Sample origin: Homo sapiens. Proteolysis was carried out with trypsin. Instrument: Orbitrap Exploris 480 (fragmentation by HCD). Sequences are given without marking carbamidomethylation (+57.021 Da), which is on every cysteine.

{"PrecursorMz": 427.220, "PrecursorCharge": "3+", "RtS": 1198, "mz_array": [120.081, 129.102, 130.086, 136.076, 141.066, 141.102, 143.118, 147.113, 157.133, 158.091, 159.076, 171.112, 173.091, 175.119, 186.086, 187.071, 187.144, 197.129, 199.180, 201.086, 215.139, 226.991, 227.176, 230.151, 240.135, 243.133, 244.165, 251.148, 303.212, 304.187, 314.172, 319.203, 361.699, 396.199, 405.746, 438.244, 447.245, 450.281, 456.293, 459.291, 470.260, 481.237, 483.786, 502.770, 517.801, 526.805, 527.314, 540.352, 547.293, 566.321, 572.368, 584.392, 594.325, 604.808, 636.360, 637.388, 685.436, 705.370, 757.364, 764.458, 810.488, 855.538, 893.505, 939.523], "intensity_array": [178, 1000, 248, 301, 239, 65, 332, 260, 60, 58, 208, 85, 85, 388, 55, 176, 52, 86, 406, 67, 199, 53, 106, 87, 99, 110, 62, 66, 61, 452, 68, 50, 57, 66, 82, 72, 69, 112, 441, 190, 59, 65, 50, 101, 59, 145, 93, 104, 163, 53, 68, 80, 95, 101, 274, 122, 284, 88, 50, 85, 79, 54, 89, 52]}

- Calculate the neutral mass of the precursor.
  Evaluating 3 × (m/z − 1.00728) gives 1278.638 Da.

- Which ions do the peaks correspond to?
  175.119: y1 | 303.212: y2 | 450.281: y3 | 636.360: y4 | 764.458: y5 | 893.505: y6 | 447.245: y6++ | 547.293: y8++ | 604.808: y9++ | 187.071: b2 | 158.091: y1-NH3 | 438.244: y6-H2O++ | 502.770: y7-H2O++ | 159.076: a2 | 120.081: F immonium

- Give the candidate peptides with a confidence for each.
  {"ADAEEKWFKR": "99%"}